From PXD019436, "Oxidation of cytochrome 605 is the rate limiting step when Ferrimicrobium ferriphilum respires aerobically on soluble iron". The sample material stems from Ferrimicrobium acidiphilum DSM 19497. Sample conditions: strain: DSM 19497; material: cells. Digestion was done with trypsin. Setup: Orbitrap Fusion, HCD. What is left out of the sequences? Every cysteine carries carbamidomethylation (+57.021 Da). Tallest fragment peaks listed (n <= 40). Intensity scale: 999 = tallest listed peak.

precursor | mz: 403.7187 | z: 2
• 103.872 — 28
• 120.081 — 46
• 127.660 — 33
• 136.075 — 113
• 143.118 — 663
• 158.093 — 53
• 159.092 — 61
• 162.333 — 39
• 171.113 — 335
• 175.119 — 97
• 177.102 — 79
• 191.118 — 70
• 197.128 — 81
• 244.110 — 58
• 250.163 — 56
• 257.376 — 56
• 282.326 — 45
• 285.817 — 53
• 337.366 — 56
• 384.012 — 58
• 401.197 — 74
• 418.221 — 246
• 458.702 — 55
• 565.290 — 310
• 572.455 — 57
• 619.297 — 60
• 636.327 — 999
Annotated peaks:
175.119,y1 +R
418.221,y3 +GW
565.290,y4 +F
636.327,y5 +A
171.113,b2 +AV
158.093,y1-NH3
401.197,y3-NH3
619.297,y5-NH3
143.118,a2
244.110,int GW
120.081,immonium F
159.092,immonium W
Proposed peptide: AVAFGWR 99%
Modified residues: none | Elemental formula: C39H55N11O8 | Intensity explained: 77% | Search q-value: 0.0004 | Neutral mass: 805.423 Da | Order not shown by the fragments: A1-V2, G5-W6